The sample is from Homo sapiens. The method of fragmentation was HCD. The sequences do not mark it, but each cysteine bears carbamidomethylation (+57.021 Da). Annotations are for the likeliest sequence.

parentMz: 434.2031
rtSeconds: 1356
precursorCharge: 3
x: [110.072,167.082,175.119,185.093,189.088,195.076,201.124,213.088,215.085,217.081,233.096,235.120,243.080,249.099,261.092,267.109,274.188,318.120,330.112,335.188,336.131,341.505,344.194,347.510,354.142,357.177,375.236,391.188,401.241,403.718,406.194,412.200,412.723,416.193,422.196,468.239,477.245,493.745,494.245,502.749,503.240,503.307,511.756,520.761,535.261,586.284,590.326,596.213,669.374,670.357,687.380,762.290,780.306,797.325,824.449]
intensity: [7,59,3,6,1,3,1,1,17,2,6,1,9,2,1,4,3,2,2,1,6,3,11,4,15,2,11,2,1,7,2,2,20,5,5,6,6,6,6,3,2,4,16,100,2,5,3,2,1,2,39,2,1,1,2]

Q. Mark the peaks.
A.
- 175.119: y1 +R
- 274.188: y2 +V
- 375.236: y3 +T
- 590.326: y5 +SQ
- 687.380: y6 +P
- 344.194: y6²⁺
- 412.723: y7²⁺ +H
- 477.245: y8²⁺ +E
- 520.761: y9²⁺ +S
- 347.510: y9³⁺
- 586.284: y10²⁺ +M
- 391.188: y10³⁺
- 261.092: b2 +EM
- 669.374: y6-H2O
- 670.357: y6-NH3
- 335.188: y6-H2O²⁺
- 403.718: y7-H2O²⁺
- 468.239: y8-H2O²⁺
- 511.756: y9-H2O²⁺
- 243.080: b2-H2O
- 330.112: b3-H2O
- 596.213: b5-H2O
- 780.306: b7-H2O
- 233.096: a2
- 167.082: PS-H2O internal
- 185.093: PS internal
- 189.088: SE-CO internal
- 201.124: TV internal
- 217.081: SE internal
- 235.120: HP internal
- 249.099: EH-H2O internal
- 267.109: EH internal
- 336.131: SEH-H2O internal
- 354.142: SEH internal
- 110.072: imm H

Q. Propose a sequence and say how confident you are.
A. EMSEHPSQTVR
Assignment confidence: confident